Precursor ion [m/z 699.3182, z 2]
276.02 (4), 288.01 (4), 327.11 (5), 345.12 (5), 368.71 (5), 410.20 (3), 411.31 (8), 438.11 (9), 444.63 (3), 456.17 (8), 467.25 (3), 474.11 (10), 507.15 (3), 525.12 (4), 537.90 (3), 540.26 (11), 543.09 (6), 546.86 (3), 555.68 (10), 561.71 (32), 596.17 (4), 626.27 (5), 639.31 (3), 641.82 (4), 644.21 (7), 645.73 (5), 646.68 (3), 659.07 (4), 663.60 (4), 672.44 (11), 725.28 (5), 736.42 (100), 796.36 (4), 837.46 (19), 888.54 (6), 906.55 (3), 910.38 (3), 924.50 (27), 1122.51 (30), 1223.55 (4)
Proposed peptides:
- [Formyl]-SGDGESTPVEHVR (prob. 75%)
- S[Formyl]GDGESTPVEHVR (prob. 15%)
Localization is not certain.
Precursor neutral mass: 1396.622 Da
Ions assigned (first sequence):
276.02 4 n/a
288.01 4 b3
327.11 5 b4-H2O
345.12 5 b4
368.71 5 y6^2+
410.20 3 y7-H2O^2+
411.31 8 y3
438.11 9 n/a
444.63 3 n/a
456.17 8 b5-H2O
467.25 3 n/a
474.11 10 b5
507.15 3 n/a
525.12 4 n/a
537.90 3 n/a
540.26 11 y4
543.09 6 b6-H2O
546.86 3 n/a
555.68 10 y10^2+
561.71 32 n/a
596.17 4 n/a
626.27 5 n/a
639.31 3 y5
641.82 4 y12^2+
644.21 7 b7-H2O
645.73 5 n/a
646.68 3 n/a
659.07 4 n/a
663.60 4 n/a
672.44 11 n/a
725.28 5 n/a
736.42 100 y6
796.36 4 n/a
837.46 19 y7
888.54 6 n/a
906.55 3 y8-H2O
910.38 3 n/a
924.50 27 y8
1122.51 30 n/a
1223.55 4 b12

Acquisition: The study covers Mus musculus and Rattus norvegicus. Conditions of this sample: material: brain membrane fraction; treatment: affinity purification with anti-RTN4R; method: Orbitrap Elite, CID top10. Proteolysis was carried out with trypsin. Fragment m/z values are accurate only to about 0.5.